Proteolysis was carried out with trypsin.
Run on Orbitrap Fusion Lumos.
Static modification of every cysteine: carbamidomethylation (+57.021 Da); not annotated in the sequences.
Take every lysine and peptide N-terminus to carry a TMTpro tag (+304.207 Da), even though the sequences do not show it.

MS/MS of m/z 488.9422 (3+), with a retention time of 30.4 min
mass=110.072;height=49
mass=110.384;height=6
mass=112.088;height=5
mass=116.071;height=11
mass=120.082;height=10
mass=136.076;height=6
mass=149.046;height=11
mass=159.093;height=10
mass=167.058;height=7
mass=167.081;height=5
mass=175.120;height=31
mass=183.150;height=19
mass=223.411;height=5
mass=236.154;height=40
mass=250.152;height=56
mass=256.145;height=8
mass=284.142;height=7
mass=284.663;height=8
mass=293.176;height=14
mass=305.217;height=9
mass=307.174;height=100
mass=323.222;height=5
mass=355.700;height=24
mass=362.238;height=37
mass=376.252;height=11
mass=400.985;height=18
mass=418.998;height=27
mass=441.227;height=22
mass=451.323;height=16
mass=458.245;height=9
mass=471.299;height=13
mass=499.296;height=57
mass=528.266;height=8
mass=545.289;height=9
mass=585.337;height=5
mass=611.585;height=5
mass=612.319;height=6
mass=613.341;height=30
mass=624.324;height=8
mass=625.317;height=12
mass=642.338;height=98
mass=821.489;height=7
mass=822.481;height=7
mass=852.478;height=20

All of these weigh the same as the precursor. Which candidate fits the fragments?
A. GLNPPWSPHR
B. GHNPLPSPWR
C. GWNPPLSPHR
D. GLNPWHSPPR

B, namely GHNPLPSPWR.

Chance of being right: 0.99
Peak labels:
mz,ion
110.07,H immonium
112.09,R-NH3 immonium
159.09,W immonium
175.12,y1
250.15,b2²⁺
256.15,int(PW-CO)
284.14,int(PW)
305.22,whole tag
307.17,b3²⁺
355.70,b4²⁺
362.24,b1
441.23,y3-NH3
471.30,a2
499.30,b2
545.29,y4
613.34,b3
624.32,y5-H2O
625.32,y5-NH3
642.34,y5
852.48,y7